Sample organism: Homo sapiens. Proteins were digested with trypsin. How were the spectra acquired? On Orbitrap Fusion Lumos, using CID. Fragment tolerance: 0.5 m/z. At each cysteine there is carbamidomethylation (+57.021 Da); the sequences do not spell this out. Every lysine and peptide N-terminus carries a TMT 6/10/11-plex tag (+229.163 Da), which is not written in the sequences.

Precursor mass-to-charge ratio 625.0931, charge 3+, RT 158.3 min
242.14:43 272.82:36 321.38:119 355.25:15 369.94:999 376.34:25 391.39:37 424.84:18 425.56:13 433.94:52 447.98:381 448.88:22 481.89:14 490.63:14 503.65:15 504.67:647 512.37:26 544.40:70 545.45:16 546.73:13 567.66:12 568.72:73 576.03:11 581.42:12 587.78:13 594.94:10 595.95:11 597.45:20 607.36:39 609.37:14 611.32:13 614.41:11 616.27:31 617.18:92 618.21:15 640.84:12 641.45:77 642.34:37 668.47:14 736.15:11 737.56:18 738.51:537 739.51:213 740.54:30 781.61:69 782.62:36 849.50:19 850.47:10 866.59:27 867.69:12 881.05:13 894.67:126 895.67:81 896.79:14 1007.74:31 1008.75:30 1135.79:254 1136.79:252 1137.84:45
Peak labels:
  376.34 y1
  544.40 y3
  272.82 y3^2
  641.45 y4
  321.38 y4^2
  738.51 y5
  369.94 y5^2
  866.59 y6
  433.94 y6^2
  781.61 b5
  894.67 b6
  447.98 b6^2
  1007.74 b7
  504.67 b7^2
  1135.79 b8
  568.72 b8^2
  617.18 b9^2
  545.45 y3 M+1
  642.34 y4 M+1
  739.51 y5 M+1
  782.62 b5 M+1
  867.69 y6 M+1
  895.67 b6 M+1
Leading candidate: VLLLLLLQPPPAK
Estimated probability: 0.99
Chemical formula: C86[13C]8H163N17[15N]2O19
Theoretical neutral mass: 1872.2582 Da
Backbone bonds with an ion: 7 of 12
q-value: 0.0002
Measured neutral mass: 1872.257 Da